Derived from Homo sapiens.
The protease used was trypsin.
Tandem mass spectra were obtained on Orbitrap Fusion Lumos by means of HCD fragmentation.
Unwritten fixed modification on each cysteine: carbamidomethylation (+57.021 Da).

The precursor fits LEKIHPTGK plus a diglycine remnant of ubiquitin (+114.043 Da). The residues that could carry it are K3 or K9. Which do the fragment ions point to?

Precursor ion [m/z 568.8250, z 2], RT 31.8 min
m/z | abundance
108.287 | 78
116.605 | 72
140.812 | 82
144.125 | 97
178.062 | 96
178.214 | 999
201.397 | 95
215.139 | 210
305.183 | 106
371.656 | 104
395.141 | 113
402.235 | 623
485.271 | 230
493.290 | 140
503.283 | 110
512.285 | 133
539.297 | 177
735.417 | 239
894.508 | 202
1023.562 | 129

Fits K3, not K9: y4 at 402.235, b3 at 485.271 and b5 at 735.417. The modification is located at K3, i.e. LEK(+114.04)IHPTGK.

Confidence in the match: confident, 99%
Fragment assignments: [(305.183, "y3"), (402.235, "y4"), (539.297, "y5"), (894.508, "y7"), (1023.562, "y8"), (512.285, "y8^2"), (485.271, "b3"), (735.417, "b5"), (503.283, "y8-H2O^2"), (215.139, "a2"), (493.290, "internal-K(+114.04)IH")]